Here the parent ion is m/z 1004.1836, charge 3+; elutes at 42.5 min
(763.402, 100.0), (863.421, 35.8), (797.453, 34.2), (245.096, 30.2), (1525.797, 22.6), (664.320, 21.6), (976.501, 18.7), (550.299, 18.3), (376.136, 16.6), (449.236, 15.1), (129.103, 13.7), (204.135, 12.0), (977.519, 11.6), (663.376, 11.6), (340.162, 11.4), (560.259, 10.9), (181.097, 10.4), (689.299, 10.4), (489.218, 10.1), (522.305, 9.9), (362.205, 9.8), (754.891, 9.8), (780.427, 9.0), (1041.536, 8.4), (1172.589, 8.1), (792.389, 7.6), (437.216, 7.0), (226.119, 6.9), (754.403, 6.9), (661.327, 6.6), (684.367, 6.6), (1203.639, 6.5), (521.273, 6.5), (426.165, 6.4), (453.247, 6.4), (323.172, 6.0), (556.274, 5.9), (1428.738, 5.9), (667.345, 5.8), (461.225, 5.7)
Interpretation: KIQENALPM[Oxidation]MLAEPPQNLIAQSQSGTGK, 0.95
Formula: C128H216N36O43S2; Error: +0.9 ppm; Source protein: ATP-dependent RNA helicase DDX19A (DDX19A, Q9NUU7); Protein positions: 116-143; Precursor neutral mass: 3009.529 Da; Order not shown by the fragments: K1-A6, P8-M9, L11-E13, P15-Q16, N17-L18, S22-Q23, G25-T26, G27-K28
Fragment ions:
204.135 y2
362.205 y4
449.236 y5
664.320 y7
792.389 y8
863.421 y9
976.501 y10
1203.639 y12
1428.738 y14
1525.797 y15
763.402 y15^2
684.367 b6
797.453 b7
1041.536 b9
521.273 b9^2
1172.589 b10
129.103 y1-18
560.259 y6-17
754.403 y15-18^2
754.891 y15-17^2
667.345 b6-17
780.427 b7-17
226.119 PQ internal
245.096 PM[Oxidation] internal
323.172 PPQ internal
340.162 PQN internal
376.136 PM[Oxidation]M internal
437.216 PPQN internal
453.247 PQNL internal
489.218 LPM[Oxidation]M internal
550.299 PPQNL internal
689.299 PM[Oxidation]MLAE internal

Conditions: The material is from Homo sapiens. MS2 fragmentation method: HCD.